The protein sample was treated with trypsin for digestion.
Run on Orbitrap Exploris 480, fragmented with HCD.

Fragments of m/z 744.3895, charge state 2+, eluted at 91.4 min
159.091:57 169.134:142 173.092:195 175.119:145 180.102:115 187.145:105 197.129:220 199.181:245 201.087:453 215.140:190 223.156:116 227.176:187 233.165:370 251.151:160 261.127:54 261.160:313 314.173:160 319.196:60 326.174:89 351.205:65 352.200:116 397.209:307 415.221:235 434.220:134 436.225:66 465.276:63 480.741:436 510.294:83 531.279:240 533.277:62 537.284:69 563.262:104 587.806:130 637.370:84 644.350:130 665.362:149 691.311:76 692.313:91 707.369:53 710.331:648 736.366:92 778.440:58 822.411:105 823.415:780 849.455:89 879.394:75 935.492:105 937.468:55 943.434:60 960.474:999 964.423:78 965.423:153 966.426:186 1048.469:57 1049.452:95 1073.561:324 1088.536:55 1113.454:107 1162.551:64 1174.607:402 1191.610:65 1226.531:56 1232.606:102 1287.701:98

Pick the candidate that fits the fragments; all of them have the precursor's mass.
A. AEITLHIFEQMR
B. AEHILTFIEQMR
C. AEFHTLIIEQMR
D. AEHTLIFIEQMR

Selected: A, AEITLHIFEQMR. Match counts for b and y ions: 17 for A, 8 for B, 6 for C and 8 for D.

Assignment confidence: firm, 99%
Matched peaks: 960.474 = y(7) | 823.415 = y(6) | 710.331 = y(5) | 201.087 = b(2) | 480.741 = y(7)++ | 1174.607 = y(9) | 233.165 = int(IF-CO) | 1073.561 = y(8) | 261.160 = int(IF) | 397.209 = b(4)-H2O | 415.221 = b(4) | 197.129 = int(IT-H2O) | 173.092 = a(2) | 215.140 = int(IT) | 314.173 = b(3) | 251.151 = int(LH) | 665.362 = b(6) | 175.119 = y(1) | 434.220 = y(3) | 587.806 = y(9)++ | 644.350 = y(10)++ | 223.156 = int(LH-CO) | 352.200 = int(TLH) | 187.145 = int(IT-CO) | 563.262 = y(4) | 1287.701 = y(10) | 637.370 = a(6) | 510.294 = b(5)-H2O | 537.284 = y(8)++